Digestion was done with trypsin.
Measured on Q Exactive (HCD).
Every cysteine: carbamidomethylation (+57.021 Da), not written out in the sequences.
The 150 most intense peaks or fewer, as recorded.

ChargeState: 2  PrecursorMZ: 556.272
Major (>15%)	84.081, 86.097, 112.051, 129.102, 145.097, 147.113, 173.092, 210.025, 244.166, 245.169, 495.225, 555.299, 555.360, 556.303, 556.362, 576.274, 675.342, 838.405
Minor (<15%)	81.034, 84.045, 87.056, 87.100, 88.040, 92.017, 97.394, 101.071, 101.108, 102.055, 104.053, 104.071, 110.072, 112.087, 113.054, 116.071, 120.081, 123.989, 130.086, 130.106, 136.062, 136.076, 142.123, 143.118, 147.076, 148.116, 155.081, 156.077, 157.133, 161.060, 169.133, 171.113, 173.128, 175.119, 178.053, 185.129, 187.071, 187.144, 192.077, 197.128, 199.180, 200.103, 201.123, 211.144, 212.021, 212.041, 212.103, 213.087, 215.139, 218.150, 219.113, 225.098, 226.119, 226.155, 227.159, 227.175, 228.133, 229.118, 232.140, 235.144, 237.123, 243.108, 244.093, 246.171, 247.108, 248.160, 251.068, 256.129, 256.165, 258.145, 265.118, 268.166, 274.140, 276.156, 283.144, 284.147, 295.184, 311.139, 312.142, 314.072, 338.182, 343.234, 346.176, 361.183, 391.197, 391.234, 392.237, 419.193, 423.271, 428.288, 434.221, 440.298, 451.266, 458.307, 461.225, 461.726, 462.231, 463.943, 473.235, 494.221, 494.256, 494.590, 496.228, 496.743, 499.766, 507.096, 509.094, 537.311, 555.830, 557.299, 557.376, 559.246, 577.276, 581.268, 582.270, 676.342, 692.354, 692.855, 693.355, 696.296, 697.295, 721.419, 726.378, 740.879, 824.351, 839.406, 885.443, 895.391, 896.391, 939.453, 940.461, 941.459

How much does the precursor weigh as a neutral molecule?
Using (m/z − 1.00728) × 2, the mass is 1110.529 Da.

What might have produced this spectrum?
  TATYVNTEGR (99%)

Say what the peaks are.
175.119: y1 | 232.140: y2 | 361.183: y3 | 462.231: y4 | 576.274: y5 | 675.342: y6 | 838.405: y7 | 939.453: y8 | 173.092: b2 | 274.140: b3 | 559.246: y5-NH3 | 461.225: y8-H2O^2 | 496.743: y9-H2O^2 | 155.081: b2-H2O | 256.129: b3-H2O | 419.193: b4-H2O | 145.097: a2 | 84.045: Imm-E-H2O | 87.056: Imm-N | 102.055: Imm-E | 112.087: Imm-R-NH3 | 136.076: Imm-Y | 461.726: y8-H2O^2 M+1 | 577.276: y5 M+1 | 676.342: y6 M+1 | 839.406: y7 M+1 | 940.461: y8 M+1 | 941.459: y8 M+2